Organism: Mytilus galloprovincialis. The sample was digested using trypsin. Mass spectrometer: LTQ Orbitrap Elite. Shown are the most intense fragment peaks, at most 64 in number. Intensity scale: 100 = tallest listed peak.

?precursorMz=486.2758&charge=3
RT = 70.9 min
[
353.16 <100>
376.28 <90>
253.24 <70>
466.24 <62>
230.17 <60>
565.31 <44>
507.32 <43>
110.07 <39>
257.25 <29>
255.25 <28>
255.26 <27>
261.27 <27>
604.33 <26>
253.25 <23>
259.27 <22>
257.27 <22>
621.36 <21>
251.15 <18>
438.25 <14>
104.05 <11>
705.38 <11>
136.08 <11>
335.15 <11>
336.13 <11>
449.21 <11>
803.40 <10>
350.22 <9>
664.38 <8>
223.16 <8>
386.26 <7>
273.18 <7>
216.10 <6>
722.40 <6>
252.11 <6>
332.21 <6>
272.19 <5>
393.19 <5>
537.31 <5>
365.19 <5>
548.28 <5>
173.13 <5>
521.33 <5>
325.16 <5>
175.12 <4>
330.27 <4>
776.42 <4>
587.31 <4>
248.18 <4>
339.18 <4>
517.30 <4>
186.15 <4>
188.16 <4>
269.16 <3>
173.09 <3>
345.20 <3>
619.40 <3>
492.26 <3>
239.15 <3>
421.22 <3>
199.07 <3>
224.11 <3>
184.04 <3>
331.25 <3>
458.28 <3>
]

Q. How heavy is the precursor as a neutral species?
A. 1455.806 Da, where the mass equals 3 times (m/z − 1.00728).

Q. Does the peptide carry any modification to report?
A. Yes, the peptide is modified: a TMT 6/10/11-plex tag on K11.

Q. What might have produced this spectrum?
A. TNHLVVATNMK[TMT6plex] (prob. 99%)

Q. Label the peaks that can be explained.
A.
376.28  y(1)
507.32  y(2)
621.36  y(3)
722.40  y(4)
216.10  b(2)
353.16  b(3)
466.24  b(4)
565.31  b(5)
664.38  b(6)
604.33  y(3)-17
705.38  y(4)-17
776.42  y(5)-17
438.25  y(6)-17^2
199.07  b(2)-17
335.15  b(3)-18
336.13  b(3)-17
449.21  b(4)-17
548.28  b(5)-17
325.16  a(3)
537.31  a(5)
173.09  int AT
223.16  int HL-28
224.11  int NH-28
251.15  int HL
252.11  int NH
350.22  int HLV
365.19  int NHL
104.05  imm M
110.07  imm H
230.17  tag ion